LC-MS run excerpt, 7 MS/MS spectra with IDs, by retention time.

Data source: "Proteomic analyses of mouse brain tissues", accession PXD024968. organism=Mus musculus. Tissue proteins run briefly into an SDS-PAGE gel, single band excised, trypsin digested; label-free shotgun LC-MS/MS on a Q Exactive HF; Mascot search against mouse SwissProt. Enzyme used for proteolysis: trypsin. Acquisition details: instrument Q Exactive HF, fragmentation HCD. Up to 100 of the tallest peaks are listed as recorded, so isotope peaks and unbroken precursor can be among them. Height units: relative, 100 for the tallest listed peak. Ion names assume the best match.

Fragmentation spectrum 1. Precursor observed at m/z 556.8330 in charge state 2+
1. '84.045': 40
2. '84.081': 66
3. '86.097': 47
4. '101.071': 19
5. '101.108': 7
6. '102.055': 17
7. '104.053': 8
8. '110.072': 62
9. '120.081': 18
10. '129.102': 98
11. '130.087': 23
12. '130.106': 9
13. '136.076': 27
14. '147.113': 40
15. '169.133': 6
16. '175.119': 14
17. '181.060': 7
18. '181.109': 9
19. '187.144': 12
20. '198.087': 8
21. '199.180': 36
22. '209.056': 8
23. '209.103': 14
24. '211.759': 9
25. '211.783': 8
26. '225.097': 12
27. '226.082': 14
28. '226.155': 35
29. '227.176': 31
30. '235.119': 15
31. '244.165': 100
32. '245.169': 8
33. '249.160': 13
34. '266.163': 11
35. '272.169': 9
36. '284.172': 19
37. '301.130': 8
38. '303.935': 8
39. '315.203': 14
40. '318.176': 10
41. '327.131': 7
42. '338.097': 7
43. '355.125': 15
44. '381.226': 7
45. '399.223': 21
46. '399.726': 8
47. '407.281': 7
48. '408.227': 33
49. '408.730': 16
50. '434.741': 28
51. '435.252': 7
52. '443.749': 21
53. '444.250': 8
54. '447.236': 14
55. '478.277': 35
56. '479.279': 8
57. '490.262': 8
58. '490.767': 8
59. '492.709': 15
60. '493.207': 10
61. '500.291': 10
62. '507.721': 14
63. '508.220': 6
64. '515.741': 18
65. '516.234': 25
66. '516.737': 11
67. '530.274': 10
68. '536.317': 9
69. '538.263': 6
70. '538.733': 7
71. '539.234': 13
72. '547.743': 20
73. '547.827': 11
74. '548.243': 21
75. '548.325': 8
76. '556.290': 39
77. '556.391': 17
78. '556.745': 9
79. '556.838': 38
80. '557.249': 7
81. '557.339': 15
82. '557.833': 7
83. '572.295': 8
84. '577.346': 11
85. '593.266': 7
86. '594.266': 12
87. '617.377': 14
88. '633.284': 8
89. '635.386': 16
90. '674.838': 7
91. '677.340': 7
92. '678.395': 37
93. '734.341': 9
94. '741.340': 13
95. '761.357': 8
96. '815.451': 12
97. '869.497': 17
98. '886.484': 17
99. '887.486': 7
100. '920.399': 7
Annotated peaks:
84.081	imm. K-NH3
86.097	imm. L/I
101.108	imm. K
110.072	imm. H
129.102	y1-H2O+
130.087	y1-NH3+
130.106	y1-H2O+ M+1
147.113	y1+
199.180	a2+
226.155	y2-H2O+
227.176	b2+
244.165	y2+
245.169	y2+ M+1
381.226	y3+
399.223	y7-H2O++
399.726	y7-H2O++ M+1
408.227	y7++
408.730	y7++ M+1
434.741	y8-H2O++
435.252	b8++
443.749	y8++
444.250	y8++ M+1
478.277	y4+
479.279	y4+ M+1
500.291	y9++
536.317	b5+
547.827	precursor-H2O++
548.325	precursor-H2O++ M+1
577.346	y5+
617.377	b6-H2O+
635.386	b6+
678.395	y6+
815.451	y7+
869.497	b8+
886.484	y8+
887.486	y8+ M+1
Best match: LLAHTVPHPK - 99%
Modifications: none | Backbone bonds with an ion: 9 of 9 | From protein: Phosphorylase b kinase regulatory subunit alpha, skeletal muscle isoform (Phka1, P18826) | Protein's organism: Mus musculus

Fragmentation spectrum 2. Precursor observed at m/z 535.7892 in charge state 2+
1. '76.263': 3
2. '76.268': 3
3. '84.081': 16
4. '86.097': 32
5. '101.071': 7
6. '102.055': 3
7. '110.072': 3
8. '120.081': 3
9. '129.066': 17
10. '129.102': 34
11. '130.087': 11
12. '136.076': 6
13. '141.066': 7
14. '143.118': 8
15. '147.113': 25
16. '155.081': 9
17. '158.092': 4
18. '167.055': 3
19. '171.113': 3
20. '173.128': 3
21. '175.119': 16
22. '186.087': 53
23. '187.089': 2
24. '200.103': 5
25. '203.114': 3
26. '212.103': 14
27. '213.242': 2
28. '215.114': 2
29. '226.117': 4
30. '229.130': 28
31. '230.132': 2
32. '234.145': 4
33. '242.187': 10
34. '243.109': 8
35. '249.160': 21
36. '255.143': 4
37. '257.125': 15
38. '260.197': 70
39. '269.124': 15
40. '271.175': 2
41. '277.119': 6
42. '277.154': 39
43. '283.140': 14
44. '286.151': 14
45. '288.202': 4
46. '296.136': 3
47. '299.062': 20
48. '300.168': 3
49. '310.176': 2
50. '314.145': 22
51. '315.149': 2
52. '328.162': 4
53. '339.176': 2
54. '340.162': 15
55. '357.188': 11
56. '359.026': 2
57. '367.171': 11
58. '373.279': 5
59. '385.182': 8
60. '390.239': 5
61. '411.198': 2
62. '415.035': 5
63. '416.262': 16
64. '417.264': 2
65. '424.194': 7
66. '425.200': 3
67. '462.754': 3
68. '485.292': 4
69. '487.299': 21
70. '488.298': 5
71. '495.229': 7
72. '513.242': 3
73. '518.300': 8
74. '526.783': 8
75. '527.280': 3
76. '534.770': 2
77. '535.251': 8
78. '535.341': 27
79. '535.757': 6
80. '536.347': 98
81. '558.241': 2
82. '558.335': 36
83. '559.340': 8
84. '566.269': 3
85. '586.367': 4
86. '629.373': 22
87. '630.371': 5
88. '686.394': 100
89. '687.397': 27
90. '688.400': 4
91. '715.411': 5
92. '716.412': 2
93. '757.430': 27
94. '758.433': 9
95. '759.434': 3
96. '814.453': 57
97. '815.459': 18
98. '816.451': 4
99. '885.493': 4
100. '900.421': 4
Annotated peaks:
86.097	imm. L/I
101.071	a2+
129.066	b2+
158.092	a3+
175.119	y1+
186.087	b3+
187.089	b3+ M+1
200.103	int(AGA)
229.130	a4+
230.132	a4+ M+1
243.109	int(GGAG)
257.125	b4+
271.175	y2-NH3+
286.151	a5+
288.202	y2+
296.136	b5-H2O+
314.145	b5+
315.149	b5+ M+1
357.188	a6+
367.171	b6-H2O+
385.182	b6+
416.262	y4+
417.264	y4+ M+1
424.194	b7-H2O+
425.200	b7-H2O+ M+1
487.299	y5+
488.298	y5+ M+1
495.229	b8-H2O+
513.242	b8+
526.783	precursor-H2O++
527.280	precursor-H2O++ M+1
558.335	y6+
559.340	y6+ M+1
566.269	b9-H2O+
629.373	y7+
630.371	y7+ M+1
686.394	y8+
687.397	y8+ M+1
688.400	y8+ M+2
757.430	y9+
758.433	y9+ M+1
759.434	y9+ M+2
814.453	y10+
815.459	y10+ M+1
885.493	y11+
Best match: AGGAGAGAAAGALR - 99%
Modifications: none | Backbone bonds with an ion: 11 of 13 | From protein: Ryanodine receptor 1 (Ryr1, E9PZQ0) | Protein's organism: Mus musculus

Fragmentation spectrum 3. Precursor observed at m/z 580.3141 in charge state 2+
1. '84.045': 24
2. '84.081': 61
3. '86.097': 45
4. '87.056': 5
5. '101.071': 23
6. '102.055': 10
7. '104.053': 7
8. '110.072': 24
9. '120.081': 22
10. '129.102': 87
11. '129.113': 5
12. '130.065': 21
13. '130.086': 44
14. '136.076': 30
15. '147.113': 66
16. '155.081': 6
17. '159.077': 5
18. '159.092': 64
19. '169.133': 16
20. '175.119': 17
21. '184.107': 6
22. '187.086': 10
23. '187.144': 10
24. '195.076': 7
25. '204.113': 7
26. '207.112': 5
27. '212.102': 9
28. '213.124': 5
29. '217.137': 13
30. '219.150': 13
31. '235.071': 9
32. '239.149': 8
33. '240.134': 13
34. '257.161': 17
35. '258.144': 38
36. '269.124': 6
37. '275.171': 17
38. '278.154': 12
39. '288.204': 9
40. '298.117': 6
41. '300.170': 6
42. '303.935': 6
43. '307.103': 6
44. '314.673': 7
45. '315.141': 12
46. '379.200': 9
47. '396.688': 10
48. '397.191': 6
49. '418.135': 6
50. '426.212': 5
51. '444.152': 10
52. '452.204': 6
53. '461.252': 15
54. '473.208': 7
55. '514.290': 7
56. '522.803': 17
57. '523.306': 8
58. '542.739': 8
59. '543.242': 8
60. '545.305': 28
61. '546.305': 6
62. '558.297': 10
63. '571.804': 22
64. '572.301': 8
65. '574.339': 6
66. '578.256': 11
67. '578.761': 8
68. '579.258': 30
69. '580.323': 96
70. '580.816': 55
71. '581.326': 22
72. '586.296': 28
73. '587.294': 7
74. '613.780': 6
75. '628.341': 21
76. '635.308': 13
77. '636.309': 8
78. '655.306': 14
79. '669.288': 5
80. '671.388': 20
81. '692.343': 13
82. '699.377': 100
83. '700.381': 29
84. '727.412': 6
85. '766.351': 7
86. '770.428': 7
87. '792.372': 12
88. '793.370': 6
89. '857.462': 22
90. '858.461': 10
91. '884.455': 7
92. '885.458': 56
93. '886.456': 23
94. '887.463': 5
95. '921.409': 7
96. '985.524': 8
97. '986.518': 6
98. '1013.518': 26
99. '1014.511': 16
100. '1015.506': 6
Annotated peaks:
84.045	imm. Q-NH3
84.081	imm. K-NH3
86.097	imm. L/I
87.056	imm. N
101.071	imm. Q
129.102	y1-H2O+
129.113	imm. R
130.086	y1-NH3+
147.113	y1+
159.092	imm. W
257.161	y2-H2O+
258.144	y2-NH3+
275.171	y2+
461.252	y3+
473.208	b4+
514.290	y8-NH3++
522.803	y8++
523.306	y8++ M+1
558.297	a5+
571.804	precursor-NH3++
572.301	precursor-NH3++ M+1
574.339	y4+
586.296	b5+
587.294	b5+ M+1
671.388	a6+
699.377	b6+
700.381	b6+ M+1
857.462	a7+
858.461	a7+ M+1
885.458	b7+
886.456	b7+ M+1
887.463	b7+ M+2
985.524	a8+
1013.518	b8+
Best match: DRNSILWQK - 99%
Modifications: none | Backbone bonds with an ion: 6 of 8 | From protein: Titin (Ttn, A2ASS6) | Protein's organism: Mus musculus
Apparently also in the isolation window: NPGNQAAYEHFETMK, 3+, precursor 579.59. Ions: b2+ 212.102, b3+ 269.124, y2+ 278.154, y3+ 379.200, y6+ 792.372, y7+ 921.409

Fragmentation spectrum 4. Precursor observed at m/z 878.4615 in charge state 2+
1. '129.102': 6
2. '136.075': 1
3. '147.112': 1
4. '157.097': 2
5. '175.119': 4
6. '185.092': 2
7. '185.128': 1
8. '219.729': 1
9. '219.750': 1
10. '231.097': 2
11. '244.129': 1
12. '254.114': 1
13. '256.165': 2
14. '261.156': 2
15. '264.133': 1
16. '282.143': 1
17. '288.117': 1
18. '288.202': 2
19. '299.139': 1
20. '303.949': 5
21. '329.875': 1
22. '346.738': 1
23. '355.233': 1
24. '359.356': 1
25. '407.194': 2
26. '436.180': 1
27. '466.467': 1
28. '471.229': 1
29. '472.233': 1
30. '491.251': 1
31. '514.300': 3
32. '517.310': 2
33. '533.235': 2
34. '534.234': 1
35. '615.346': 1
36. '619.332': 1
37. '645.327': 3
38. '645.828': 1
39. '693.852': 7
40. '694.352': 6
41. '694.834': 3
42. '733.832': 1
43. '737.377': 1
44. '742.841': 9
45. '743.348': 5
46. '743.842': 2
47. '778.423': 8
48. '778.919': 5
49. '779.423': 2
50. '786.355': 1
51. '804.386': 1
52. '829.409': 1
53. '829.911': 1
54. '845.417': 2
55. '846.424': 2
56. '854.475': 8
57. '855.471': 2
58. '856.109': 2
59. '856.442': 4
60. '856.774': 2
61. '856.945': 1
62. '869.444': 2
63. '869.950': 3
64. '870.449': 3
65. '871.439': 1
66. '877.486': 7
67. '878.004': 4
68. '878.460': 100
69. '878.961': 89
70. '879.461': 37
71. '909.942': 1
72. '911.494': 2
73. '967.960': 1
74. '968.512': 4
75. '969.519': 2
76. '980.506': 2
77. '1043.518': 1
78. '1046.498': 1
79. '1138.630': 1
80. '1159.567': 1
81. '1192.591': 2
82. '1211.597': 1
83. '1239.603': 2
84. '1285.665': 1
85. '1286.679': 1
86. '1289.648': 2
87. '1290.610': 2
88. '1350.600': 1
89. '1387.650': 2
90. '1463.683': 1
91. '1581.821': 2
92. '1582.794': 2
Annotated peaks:
175.119	y1+
471.229	b4+
517.310	y4+
778.423	y14++
778.919	y14++ M+1
779.423	y14++ M+2
845.417	b8+
846.424	b8+ M+1
869.444	precursor-H2O++
869.950	precursor-NH3++
870.449	precursor-NH3++ M+1
878.460	precursor++
878.961	precursor++ M+1
879.461	precursor++ M+2
911.494	y8+
968.512	y9+
969.519	y9+ M+1
1138.630	y11+
1239.603	b12+
1285.665	y12+
1286.679	y12+ M+1
1581.821	b15+
Best match: AENRFGIGPPAETIQR - 90%
Modifications: none | Backbone bonds with an ion: 7 of 15 | From protein: Titin (Ttn, A2ASS6) | Protein's organism: Mus musculus

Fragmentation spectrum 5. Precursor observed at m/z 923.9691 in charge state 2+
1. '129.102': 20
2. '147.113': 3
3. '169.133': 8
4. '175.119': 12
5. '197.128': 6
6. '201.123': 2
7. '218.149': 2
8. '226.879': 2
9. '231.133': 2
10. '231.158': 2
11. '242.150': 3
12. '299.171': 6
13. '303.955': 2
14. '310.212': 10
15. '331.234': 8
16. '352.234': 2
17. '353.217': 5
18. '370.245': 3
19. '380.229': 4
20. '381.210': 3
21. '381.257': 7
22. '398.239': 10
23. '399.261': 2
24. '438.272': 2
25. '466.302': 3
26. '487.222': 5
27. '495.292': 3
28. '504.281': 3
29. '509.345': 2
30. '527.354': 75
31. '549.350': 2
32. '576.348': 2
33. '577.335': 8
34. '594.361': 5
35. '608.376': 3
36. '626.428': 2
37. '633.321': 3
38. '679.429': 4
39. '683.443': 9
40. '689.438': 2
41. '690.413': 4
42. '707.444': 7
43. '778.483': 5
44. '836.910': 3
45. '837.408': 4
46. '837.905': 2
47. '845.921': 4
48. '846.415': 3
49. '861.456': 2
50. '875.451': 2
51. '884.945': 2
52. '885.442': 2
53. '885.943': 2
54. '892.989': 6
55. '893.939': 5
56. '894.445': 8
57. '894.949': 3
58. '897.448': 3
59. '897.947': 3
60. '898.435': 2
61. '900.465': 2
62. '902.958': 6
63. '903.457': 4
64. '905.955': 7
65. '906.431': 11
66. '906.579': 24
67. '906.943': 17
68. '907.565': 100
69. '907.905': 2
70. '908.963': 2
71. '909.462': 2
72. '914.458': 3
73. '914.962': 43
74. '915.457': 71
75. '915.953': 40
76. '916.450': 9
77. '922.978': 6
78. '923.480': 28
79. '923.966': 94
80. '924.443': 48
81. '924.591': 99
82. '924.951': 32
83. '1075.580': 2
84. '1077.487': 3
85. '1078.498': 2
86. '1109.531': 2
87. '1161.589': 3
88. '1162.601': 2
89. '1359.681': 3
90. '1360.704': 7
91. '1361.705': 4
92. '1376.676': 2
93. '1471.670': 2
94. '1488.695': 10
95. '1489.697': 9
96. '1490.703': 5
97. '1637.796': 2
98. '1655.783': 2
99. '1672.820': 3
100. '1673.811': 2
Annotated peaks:
175.119	y1+
487.222	b4+
504.281	y4+
633.321	y5+
836.910	b14++
837.408	b14++ M+1
837.905	b14++ M+2
875.451	y7+
914.962	precursor-H2O++
915.457	precursor-NH3++
915.953	precursor-NH3++ M+1
916.450	precursor-NH3++ M+2
923.966	precursor++
1360.704	y11+
1361.705	y11+ M+1
1655.783	b14-NH3+
1672.820	b14+
1673.811	b14+ M+1
Best match: QRSDLSRELEEISER - 98%
Modifications: none | Backbone bonds with an ion: 5 of 14

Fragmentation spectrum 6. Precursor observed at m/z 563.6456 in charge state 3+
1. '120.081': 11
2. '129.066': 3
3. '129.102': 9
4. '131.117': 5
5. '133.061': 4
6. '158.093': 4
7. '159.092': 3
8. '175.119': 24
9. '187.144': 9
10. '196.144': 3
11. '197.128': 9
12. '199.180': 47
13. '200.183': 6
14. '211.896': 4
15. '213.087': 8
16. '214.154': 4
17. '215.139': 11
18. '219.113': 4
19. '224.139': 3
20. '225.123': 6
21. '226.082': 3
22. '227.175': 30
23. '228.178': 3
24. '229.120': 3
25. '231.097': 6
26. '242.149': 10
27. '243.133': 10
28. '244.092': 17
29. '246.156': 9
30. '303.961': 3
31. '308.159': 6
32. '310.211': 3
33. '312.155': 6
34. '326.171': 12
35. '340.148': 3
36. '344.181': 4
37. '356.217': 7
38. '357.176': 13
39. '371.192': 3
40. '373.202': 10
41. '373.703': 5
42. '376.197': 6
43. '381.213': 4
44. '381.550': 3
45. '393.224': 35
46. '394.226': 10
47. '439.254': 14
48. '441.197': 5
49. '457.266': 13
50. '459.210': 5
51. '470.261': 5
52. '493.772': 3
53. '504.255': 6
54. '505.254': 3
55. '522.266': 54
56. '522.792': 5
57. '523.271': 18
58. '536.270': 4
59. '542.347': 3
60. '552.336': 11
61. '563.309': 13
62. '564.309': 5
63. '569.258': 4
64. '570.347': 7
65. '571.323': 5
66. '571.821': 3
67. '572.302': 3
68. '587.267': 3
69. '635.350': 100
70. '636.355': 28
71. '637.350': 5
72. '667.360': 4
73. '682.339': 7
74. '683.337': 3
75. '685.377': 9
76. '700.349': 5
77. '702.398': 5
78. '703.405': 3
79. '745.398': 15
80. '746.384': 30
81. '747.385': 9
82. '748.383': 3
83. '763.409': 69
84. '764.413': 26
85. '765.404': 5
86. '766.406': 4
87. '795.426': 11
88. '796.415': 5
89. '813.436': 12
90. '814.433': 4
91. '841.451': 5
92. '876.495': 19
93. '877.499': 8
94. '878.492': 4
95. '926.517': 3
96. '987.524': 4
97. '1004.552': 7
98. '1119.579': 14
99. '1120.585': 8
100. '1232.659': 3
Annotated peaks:
120.081	imm. F
158.093	y1-NH3+
175.119	y1+
187.144	int(TI-CO)
197.128	int(TI-H2O)
199.180	a2+
200.183	a2+ M+1
213.087	int(ET-H2O)
214.154	int(QL-CO)
215.139	int(TI)
219.113	int(FA)
225.123	int(LE-H2O)
227.175	b2+
228.178	b2+ M+1
229.120	int(ID)
231.097	int(ET)
242.149	int(QL)
243.133	int(LE)
244.092	int(DQ)
246.156	y2+
326.171	int(LET-H2O)
344.181	int(LET)
356.217	b3+
357.176	int(IDQ)
371.192	int(QLE)
373.202	y6-H2O++
373.703	y6-H2O++ M+1
376.197	y3-NH3+
393.224	y3+
394.226	y3+ M+1
439.254	b4-H2O+
457.266	b4+
459.210	int(ETID)
470.261	int(IDQL)
493.772	y8-H2O++
504.255	y4-H2O+
505.254	y4-H2O+ M+1
522.266	y4+
523.271	y4+ M+1
552.336	b5-H2O+
570.347	b5+
635.350	y5+
636.355	y5+ M+1
667.360	y11++
685.377	b6+
745.398	y6-H2O+
746.384	y6-NH3+
747.385	y6-NH3+ M+1
748.383	y6-NH3+ M+2
763.409	y6+
764.413	y6+ M+1
795.426	b7-H2O+
796.415	b7-NH3+
813.436	b7+
814.433	b7+ M+1
876.495	y7+
877.499	y7+ M+1
926.517	b8+
987.524	y8-NH3+
1004.552	y8+
1119.579	y9+
1120.585	y9+ M+1
1232.659	y10+
Best match: LLETIDQLQLEFAR - 99%
Modifications: none | Backbone bonds with an ion: 12 of 13 | From protein: Alpha-actinin-3 (Actn3, O88990) | Protein's organism: Mus musculus

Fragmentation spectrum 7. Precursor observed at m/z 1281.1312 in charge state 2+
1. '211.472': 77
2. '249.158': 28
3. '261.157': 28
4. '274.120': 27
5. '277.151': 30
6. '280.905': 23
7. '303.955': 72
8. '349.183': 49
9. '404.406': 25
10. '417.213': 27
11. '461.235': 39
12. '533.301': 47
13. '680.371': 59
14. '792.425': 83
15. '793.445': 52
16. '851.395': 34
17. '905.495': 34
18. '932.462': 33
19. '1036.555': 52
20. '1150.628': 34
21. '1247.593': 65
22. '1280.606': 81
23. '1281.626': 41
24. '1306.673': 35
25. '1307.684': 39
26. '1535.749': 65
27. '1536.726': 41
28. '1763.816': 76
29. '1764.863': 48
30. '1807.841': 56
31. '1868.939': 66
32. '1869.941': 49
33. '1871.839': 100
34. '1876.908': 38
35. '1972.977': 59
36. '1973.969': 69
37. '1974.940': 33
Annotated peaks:
249.158	a2+
277.151	b2+
349.183	y3+
533.301	y5+
680.371	y6+
793.445	y7+
1036.555	y9+
1306.673	y12+
1307.684	y12+ M+1
1535.749	y14+
1876.908	y17+
Best match: YLYSASIDLNDGNVQDIFALSSR - 90%
Modifications: none | Backbone bonds with an ion: 9 of 22 | From protein: Kelch-like protein 41 (Klhl41, A2AUC9) | Protein's organism: Mus musculus